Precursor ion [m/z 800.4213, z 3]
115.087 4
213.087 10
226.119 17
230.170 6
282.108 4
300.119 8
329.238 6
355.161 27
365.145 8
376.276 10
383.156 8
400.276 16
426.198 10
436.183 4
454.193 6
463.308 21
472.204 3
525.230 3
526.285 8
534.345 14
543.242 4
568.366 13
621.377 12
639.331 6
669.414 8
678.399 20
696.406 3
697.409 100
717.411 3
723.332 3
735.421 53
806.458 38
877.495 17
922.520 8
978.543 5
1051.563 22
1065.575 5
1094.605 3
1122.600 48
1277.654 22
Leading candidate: (+229.16)-VAPAEPQEAPDSTAAGGSASK(+229.16)
Estimated probability: 0.99
Alternatives: -
PTMs: a TMT 6/10/11-plex tag on the N-terminus and a TMT 6/10/11-plex tag on K21
Chemical formula: C96[13C]8H169N25[15N]2O37
Error: +1.6 ppm
Explained intensity: 92%
Bond coverage: 17 of 20
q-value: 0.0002
Protein match: Triokinase/FMN cyclase (TKFC, Q3LXA3)
Residues: 352-372
Precursor neutral mass: 2398.242 Da
Residues whose order the peaks leave open: P3-A4, P6-Q7, P10-D11
What each peak is: y1 (376.276), y2 (463.308), y3 (534.345), y4 (621.377), y5 (678.399), y6 (735.421), y7 (806.458), y8 (877.495), y9 (978.543), y10 (1065.575), y12 (1277.654), y12++ (639.331), b1 (329.238), b2 (400.276), b4 (568.366), b5 (697.409), b7 (922.520), b8 (1051.563), b9 (1122.600), y6-H2O (717.411), a5 (669.414), a9 (1094.605), internal PD (213.087), internal PQ (226.119), internal PDS-H2O (282.108), internal PDS (300.119), internal EPQ (355.161), internal AEPQ (426.198), internal PDSTA (472.204), internal PDSTAA (543.242), tag ion (230.170)

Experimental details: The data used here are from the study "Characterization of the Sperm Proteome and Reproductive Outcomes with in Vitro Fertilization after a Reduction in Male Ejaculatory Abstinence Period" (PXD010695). The sample was obtained from Homo sapiens. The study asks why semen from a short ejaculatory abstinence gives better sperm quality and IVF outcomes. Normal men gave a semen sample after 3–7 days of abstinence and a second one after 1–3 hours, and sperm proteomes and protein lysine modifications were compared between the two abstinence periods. Proteolytic enzyme: trypsin. Fragmentation was carried out by HCD, with Orbitrap Fusion as the instrument.